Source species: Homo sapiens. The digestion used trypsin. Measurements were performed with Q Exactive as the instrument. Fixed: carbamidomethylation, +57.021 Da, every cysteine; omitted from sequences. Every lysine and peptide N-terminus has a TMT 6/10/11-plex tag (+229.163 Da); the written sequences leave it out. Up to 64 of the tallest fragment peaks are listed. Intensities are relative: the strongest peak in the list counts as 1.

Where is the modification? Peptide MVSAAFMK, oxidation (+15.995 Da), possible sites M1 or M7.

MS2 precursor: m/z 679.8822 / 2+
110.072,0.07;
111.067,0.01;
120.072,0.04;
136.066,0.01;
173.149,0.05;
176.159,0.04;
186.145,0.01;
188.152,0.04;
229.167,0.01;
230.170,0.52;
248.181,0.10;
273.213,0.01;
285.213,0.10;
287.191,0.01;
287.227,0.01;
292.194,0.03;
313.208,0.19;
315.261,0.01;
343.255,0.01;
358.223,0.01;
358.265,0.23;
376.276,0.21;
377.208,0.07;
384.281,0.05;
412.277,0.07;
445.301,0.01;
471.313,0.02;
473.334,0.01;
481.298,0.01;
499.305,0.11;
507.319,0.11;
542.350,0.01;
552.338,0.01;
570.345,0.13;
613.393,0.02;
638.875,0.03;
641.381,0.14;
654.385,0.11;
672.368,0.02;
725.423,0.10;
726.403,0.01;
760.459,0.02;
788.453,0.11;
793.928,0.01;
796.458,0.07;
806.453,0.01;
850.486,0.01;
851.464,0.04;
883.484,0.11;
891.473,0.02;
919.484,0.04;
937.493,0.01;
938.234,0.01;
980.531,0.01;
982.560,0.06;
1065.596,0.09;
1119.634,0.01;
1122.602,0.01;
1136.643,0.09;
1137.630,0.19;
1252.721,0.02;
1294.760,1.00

The site of modification is M1; the peptide is M[Oxidation]VSAAFMK. The fragment evidence, y2 at 507.319, y3 at 654.385 and y6 at 883.484, agrees with M1 but not with M7.

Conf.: confident, 99%
Peak assignments:
230.170,tag ion
358.265,y1-H2O
376.276,y1
641.381,b5-CH4SO
570.345,b4-CH4SO
788.453,b6-CH4SO
507.319,y2
654.385,y3
499.305,b3-CH4SO
883.484,y6
725.423,y4
412.277,b2-CH4SO
796.458,y5
377.208,b1
982.560,y7